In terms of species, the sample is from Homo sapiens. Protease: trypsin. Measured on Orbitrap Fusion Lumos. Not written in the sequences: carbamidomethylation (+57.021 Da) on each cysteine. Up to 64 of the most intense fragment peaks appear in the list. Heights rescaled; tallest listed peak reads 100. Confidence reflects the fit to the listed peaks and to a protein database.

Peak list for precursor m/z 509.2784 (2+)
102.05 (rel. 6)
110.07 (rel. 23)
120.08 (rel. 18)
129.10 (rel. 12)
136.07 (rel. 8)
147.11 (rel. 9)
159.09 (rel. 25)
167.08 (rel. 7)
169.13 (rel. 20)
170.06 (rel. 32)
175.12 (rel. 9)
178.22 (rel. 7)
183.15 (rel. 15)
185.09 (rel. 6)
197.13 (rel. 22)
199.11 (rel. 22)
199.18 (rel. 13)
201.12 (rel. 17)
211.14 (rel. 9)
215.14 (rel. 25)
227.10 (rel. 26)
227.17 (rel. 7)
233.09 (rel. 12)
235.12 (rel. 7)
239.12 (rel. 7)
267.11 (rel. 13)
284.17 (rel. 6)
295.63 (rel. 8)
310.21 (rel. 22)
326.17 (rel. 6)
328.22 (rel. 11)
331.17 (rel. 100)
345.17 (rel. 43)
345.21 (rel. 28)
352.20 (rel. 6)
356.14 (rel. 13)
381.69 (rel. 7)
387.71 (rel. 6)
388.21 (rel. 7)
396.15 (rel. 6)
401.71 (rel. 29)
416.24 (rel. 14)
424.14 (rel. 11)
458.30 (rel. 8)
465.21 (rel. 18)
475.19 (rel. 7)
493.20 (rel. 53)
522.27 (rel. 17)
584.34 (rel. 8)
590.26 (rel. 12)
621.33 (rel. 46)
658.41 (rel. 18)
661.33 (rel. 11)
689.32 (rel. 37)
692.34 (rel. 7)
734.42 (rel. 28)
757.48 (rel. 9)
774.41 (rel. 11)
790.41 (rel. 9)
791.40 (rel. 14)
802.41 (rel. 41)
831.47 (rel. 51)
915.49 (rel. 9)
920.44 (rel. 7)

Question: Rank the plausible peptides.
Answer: WPIVYSPR (prob. 99%)

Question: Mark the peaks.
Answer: y1 = 175.12, y4 = 522.27, y5 = 621.33, y6 = 734.42, y7 = 831.47, y7^2+ = 416.24, imm(Y) = 136.07, imm(W) = 159.09

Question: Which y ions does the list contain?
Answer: y1, y4, y5, y6 and y7.